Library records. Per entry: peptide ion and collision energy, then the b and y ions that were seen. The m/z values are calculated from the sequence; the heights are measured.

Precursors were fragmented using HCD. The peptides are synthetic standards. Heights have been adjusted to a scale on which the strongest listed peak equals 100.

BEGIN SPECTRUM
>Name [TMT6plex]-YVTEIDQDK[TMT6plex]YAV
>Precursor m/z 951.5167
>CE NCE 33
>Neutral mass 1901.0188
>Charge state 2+
393.234:97 [b1]
492.302:70 [b2]
593.350:27 [b3]
709.445:100 [y4]
722.392:51 [b4]
775.927:61 [b9++]
824.472:13 [y5]
835.476:30 [b5]
857.459:73 [b10++]
892.977:75 [b11++]
950.503:66 [b6]
1067.557:26 [y7]
1078.562:8 [b7]
1180.641:18 [y8]
1193.589:49 [b8]
1309.684:10 [y9]
1410.731:27 [y10]
1509.800:17 [y11]
END SPECTRUM

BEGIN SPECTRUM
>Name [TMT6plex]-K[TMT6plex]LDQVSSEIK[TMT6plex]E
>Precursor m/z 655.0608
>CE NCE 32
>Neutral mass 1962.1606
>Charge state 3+
294.218:5 [b1++]
350.760:3 [b2++]
408.273:100 [b3++]
472.302:30 [b4++]
505.318:16 [y2]
521.837:19 [b5++]
565.353:13 [b6++]
587.428:2 [b1]
608.869:6 [b7++]
618.402:11 [y3]
673.390:20 [b8++]
729.932:6 [b9++]
747.445:5 [y4]
815.539:5 [b3]
834.477:9 [y5]
921.509:17 [y6]
943.598:2 [b4]
1020.577:4 [y7]
1042.666:2 [b5]
1148.636:10 [y8]
1345.773:1 [b8]
END SPECTRUM

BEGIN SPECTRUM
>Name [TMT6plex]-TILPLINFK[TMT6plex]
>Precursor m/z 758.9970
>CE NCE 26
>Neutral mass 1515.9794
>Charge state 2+
331.218:18 [b1]
376.276:10 [y1]
444.302:33 [b2]
480.808:5 [y6++]
523.344:8 [y2]
537.350:3 [y7++]
557.386:100 [b3]
637.387:19 [y3]
654.439:2 [b4]
767.523:8 [b5]
863.555:3 [y5]
880.607:13 [b6]
960.608:97 [y6]
994.650:5 [b7]
1073.692:22 [y7]
1141.718:4 [b8]
1186.776:13 [y8]
END SPECTRUM

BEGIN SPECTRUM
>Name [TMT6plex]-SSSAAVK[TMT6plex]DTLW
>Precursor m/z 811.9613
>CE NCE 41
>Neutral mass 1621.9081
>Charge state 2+
205.097:3 [y1]
317.202:25 [b1]
404.234:18 [b2]
491.266:33 [b3]
545.337:10 [b7++]
562.303:64 [b4]
602.851:74 [b8++]
633.341:100 [b5]
653.374:17 [b9++]
709.916:5 [b10++]
732.409:43 [b6]
891.514:12 [y5]
990.582:7 [y6]
1061.619:6 [y7]
1132.656:4 [y8]
1219.688:2 [y9]
1306.720:2 [y10]
END SPECTRUM

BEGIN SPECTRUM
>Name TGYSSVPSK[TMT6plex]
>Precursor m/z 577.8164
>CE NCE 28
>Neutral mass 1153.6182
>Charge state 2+
322.140:4 [b3]
376.276:4 [y1]
409.172:4 [b4]
463.308:2 [y2]
496.204:2 [b5]
560.361:100 [y3]
595.272:5 [b6]
659.429:5 [y4]
746.461:4 [y5]
833.493:4 [y6]
END SPECTRUM

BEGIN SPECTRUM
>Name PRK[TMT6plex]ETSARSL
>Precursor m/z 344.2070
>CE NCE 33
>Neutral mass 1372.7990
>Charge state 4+
127.584:7 [b2++]
132.102:11 [y1]
219.134:10 [y2]
247.492:18 [b4+++]
254.161:22 [b2]
306.213:30 [b3++]
370.734:75 [b4++]
374.222:9 [y8+++]
375.235:48 [y3]
385.898:17 [b8+++]
421.258:20 [b5++]
446.272:100 [y4]
464.774:6 [b6++]
500.293:5 [b7++]
533.304:61 [y5]
560.830:3 [y8++]
634.352:9 [y6]
END SPECTRUM

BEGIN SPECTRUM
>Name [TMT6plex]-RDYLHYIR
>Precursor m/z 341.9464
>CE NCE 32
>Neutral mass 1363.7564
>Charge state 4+
175.119:38 [y1]
193.639:4 [b1++]
251.153:100 [b2++]
288.203:42 [y2]
294.666:10 [y4++]
332.684:41 [b3++]
351.208:1 [y5++]
386.271:2 [b1]
389.226:18 [b4++]
451.266:65 [y3]
457.756:7 [b5++]
501.298:5 [b2]
588.325:12 [y4]
664.362:10 [b3]
701.409:1 [y5]
777.446:9 [b4]
END SPECTRUM

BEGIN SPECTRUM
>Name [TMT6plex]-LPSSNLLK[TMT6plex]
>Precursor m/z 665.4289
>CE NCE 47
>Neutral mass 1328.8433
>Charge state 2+
343.254:100 [b1]
376.276:87 [y1]
440.307:4 [b2]
489.360:39 [y2]
527.339:5 [b3]
602.444:12 [y3]
614.371:5 [b4]
716.487:5 [y4]
728.414:15 [b5]
803.519:5 [y5]
841.498:4 [b6]
890.551:7 [y6]
954.582:1 [b7]
987.604:16 [y7]
END SPECTRUM

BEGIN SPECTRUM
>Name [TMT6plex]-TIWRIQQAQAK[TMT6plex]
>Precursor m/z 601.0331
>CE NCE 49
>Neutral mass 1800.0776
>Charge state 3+
331.218:95 [b1]
376.276:63 [y1]
393.745:17 [b4++]
444.302:100 [b2]
447.313:46 [y2]
450.287:3 [b5++]
514.316:7 [b6++]
575.371:19 [y3]
578.345:9 [b7++]
586.359:6 [y8++]
613.864:6 [b8++]
630.381:32 [b3]
646.409:22 [y4]
677.893:4 [b9++]
774.467:8 [y5]
786.482:6 [b4]
902.526:3 [y6]
1015.610:3 [y7]
1027.625:3 [b6]
1155.684:3 [b7]
END SPECTRUM

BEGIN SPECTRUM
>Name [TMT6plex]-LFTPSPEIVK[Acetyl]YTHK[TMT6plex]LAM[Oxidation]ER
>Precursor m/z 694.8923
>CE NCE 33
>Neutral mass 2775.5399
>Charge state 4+
175.119:10 [y1]
343.254:10 [b1]
465.254:4 [y9+++]
490.323:16 [b2]
496.792:9 [y6++]
521.955:14 [y10+++]
554.978:20 [y11+++]
565.321:16 [y7++]
591.370:88 [b3]
592.673:17 [y12+++]
615.845:28 [y8++]
635.318:8 [y5]
668.038:73 [y14+++]
697.377:74 [y9++]
714.750:7 [b14+++]
729.400:4 [y16+++]
775.455:100 [b5]
782.429:68 [y10++]
831.964:70 [y11++]
888.506:33 [y12++]
892.993:4 [b13++]
953.027:18 [y13++]
1001.551:86 [b7]
1093.596:5 [y16++]
1114.635:18 [b8]
1213.703:6 [b9]
END SPECTRUM